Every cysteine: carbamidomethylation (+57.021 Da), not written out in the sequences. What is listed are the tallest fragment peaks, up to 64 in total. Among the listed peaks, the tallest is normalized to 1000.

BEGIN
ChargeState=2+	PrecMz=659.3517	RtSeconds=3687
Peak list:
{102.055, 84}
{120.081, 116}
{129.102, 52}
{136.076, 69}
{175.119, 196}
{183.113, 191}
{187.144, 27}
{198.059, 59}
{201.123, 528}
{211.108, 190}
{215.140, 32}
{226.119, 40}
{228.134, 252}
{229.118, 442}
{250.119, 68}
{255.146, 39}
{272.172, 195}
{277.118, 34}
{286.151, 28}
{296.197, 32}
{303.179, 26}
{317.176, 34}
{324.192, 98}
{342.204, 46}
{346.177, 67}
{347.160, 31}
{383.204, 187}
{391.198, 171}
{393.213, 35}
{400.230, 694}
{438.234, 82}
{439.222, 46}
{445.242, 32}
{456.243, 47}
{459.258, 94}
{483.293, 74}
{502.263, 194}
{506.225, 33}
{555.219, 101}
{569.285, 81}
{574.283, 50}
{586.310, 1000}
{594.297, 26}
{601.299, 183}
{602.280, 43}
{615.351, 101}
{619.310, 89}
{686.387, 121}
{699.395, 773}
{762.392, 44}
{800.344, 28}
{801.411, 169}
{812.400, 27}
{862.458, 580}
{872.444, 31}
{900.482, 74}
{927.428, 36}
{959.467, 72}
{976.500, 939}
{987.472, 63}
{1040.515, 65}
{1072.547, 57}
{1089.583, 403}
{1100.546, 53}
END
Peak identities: 175.119 = y1 +R, 303.179 = y2 +Q, 400.230 = y3 +P, 586.310 = y4 +W, 699.395 = y5 +I, 862.458 = y6 +Y, 976.500 = y7 +N, 1089.583 = y8 +I, 229.118 = b2 +EV, 342.204 = b3 +I, 456.243 = b4 +N, 619.310 = b5 +Y, 286.151 = y2-NH3, 383.204 = y3-NH3, 569.285 = y4-NH3, 959.467 = y7-NH3, 211.108 = b2-H2O, 324.192 = b3-H2O, 438.234 = b4-H2O, 439.222 = b4-NH3, 601.299 = b5-H2O, 602.280 = b5-NH3, 102.055 = a1, 201.123 = a2, 226.119 = internal PQ, 228.134 = internal IN, 391.198 = internal INY, 136.076 = imm. Y
Best candidate: EVINYIWPQR [confident]
Molecular formula: C62H92N16O16; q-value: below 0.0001; Protein match: Uncharacterized protein (SMACR_01469, A0A8S8ZTA1); Protein positions: 504-513; Protein's organism: Sordaria macrospora; Order taken from the database: E1-V2
Probably co-isolated: AGEEVNAEFEVDAITEPR (3+), giving 272.172 = y2, 502.263 = y4, 615.351 = y5, 686.387 = y6, 800.344 = b8, 801.411 = y7, 900.482 = y8

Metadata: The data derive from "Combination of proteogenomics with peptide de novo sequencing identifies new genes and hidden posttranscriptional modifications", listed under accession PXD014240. Taxonomy: Sordaria macrospora. Digestion was done with trypsin.